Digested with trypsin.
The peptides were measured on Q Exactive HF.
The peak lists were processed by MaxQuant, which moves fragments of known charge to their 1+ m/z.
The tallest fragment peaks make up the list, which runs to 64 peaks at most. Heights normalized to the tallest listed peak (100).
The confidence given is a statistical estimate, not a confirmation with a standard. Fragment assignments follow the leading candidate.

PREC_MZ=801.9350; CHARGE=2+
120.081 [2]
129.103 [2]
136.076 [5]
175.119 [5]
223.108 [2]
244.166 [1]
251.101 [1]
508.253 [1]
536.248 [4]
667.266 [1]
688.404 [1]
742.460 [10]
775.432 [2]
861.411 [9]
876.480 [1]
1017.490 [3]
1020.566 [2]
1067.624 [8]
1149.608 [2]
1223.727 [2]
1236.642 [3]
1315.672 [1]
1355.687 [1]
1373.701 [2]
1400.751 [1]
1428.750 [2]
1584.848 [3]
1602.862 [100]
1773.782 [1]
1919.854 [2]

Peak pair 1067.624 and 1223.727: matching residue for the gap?
The gap comes to 156.103. The residue that fits is arginine (R), residue mass 156.101.

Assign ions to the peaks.
175.119 = y(1), 742.460 = y(7), 1067.624 = y(10), 1223.727 = y(11), 251.101 = b(2), 536.248 = b(4), 861.411 = b(7), 1315.672 = b(12), 1428.750 = b(13), 223.108 = a(2), 508.253 = a(4), 1400.751 = a(13), 1602.862 = prec, 136.076 = immonium Y

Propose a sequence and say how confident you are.
SYERPLDGVINALR
Reliability: 99%

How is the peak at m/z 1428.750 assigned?
Peak m/z 1428.750 -> b(13): the first 13 residues (SYERPLDGVINAL), charge 1+.

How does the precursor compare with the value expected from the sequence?
Calculated m/z: 801.9336; error: +1.8 ppm.

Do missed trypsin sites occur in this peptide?
No missed cleavages.

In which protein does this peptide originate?
3-phosphoshikimate 1-carboxyvinyltransferase (aroA1, A0ABY3Z0P3), residues 138 to 151.